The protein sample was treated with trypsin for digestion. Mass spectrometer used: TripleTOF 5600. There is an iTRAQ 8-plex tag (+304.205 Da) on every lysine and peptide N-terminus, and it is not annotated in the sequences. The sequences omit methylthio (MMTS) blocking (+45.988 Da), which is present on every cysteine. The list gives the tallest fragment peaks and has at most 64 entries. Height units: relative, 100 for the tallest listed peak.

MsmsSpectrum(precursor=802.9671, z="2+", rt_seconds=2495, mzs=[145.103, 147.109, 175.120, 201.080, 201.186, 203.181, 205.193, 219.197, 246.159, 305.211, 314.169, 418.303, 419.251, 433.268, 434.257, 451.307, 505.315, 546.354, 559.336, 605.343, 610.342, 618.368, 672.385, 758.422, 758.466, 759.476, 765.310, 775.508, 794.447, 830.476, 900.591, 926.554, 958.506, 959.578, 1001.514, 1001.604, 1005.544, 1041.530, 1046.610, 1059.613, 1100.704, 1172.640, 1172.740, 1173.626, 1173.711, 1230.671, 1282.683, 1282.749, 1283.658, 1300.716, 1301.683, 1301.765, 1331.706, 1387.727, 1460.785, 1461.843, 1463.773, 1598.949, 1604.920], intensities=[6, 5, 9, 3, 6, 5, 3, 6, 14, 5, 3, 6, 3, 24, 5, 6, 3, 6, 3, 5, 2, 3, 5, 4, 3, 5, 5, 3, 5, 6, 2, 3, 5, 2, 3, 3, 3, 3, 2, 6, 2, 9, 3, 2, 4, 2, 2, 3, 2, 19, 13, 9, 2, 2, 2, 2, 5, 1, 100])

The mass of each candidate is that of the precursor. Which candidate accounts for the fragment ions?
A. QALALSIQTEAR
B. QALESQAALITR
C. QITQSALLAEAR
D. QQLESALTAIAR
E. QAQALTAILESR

Result: C, QITQSALLAEAR.

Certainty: almost certain
Annotation: 1604.920 -> precursor, 433.268 -> b(1), 246.159 -> y(2), 1172.640 -> y(11), 175.120 -> y(1), 546.354 -> b(2), 830.476 -> y(8), 794.447 -> precursor-NH3++, 305.211 -> whole tag, 758.422 -> b(4)-NH3, 314.169 -> internal-LAE, 1046.610 -> b(7)